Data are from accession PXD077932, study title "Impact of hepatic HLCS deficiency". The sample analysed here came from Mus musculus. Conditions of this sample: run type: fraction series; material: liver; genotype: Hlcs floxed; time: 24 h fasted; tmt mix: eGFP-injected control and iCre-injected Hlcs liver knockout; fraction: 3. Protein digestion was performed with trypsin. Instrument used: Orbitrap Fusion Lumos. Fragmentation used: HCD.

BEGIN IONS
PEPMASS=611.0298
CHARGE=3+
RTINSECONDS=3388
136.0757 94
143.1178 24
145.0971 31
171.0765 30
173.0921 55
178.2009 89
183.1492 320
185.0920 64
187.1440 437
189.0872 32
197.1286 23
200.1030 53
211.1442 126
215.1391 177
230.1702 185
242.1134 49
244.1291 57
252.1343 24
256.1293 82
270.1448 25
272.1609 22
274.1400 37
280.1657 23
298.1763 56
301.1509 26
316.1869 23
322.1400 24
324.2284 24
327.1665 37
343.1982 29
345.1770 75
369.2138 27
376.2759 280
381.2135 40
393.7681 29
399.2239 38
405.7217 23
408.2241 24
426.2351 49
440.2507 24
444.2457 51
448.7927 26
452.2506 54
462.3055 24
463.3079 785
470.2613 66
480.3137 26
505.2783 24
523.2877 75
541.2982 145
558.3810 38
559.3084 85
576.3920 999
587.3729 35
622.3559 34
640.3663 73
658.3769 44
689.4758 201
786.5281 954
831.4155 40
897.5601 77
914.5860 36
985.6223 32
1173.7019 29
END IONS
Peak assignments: internal TA-CO (145.0971); internal ST-H2O (171.0765); internal TA (173.0921); internal PI-CO (183.1492); a2 (187.1440); internal ST (189.0872); b2-H2O (197.1286); internal AQ (200.1030); internal PI (211.1442); b2 (215.1391); cleaved tag (230.1702); internal TAA (244.1291); internal TTA-H2O (256.1293); internal TTA (274.1400); b3-H2O (298.1763); internal TAQ (301.1509); b3 (316.1869); internal PIL (324.2284); internal TAAV (343.1982); internal TTAA (345.1770); y1 (376.2759); y5++ (393.7681); b4-H2O (399.2239); y6-H2O++ (448.7927); y2 (463.3079); b5-H2O (470.2613); b6-H2O (541.2982); y3-H2O (558.3810); b6 (559.3084); y3 (576.3920); b7-H2O (640.3663); b7 (658.3769); y4 (689.4758); y5 (786.5281); y6-NH3 (897.5601); y6 (914.5860); y7 (985.6223); y9 (1173.7019)
Peptide matches:
#1 TLTTAAVSTAQPILSK[+229.1629]: 0.99
Modified residues: a TMT 6/10/11-plex tag on K16
Elemental formula: C78[13C]4H144N19[15N]O26
Theoretical neutral mass: 1830.0665 Da
Precursor error: +0.6 ppm
Matched intensity: 85%
Protein match: Perilipin-3 (Plin3, Q9DBG5)
Protein positions: 69-84
Taxon: Mus musculus
Neutral mass: 1830.068 Da
Residues whose order the peaks leave open: T1-L2, T4-A6, S8-T9